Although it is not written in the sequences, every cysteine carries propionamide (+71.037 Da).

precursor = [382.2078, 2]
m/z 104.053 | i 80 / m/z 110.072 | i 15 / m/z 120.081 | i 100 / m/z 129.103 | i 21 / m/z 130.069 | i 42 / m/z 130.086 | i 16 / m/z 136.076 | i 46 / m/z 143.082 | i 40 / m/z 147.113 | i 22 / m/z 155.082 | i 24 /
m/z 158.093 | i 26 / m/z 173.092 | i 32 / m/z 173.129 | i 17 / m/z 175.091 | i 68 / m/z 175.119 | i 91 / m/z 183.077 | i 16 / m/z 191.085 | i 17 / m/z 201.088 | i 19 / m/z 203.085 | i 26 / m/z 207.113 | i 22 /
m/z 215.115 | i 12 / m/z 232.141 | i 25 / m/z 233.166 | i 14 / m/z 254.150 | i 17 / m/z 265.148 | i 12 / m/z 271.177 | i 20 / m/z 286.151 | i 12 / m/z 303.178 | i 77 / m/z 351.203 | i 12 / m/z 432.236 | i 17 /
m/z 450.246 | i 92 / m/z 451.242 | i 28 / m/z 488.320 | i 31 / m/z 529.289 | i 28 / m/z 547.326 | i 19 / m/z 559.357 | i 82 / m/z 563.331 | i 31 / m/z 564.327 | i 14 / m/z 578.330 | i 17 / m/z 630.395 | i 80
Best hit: EALFAGR
Estimated confidence: 0.99
Mods: none; Formula: C34H54N10O10; Calculated mass: 762.4024 Da; Bond coverage: 5 of 6; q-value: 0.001; Order taken from the database: E1-A2
Annotation: 175.119 y1+ | 232.141 y2+ | 303.178 y3+ | 450.246 y4+ | 563.331 y5+ | 201.088 b2+ | 158.093 y1-NH3+ | 215.115 y2-NH3+ | 286.151 y3-NH3+ | 432.236 y4-H2O+ | 183.077 b2-H2O+ | 173.092 a2+ | 120.081 Imm-F

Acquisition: Cleaved with trypsin. MS/MS acquired on Q Exactive.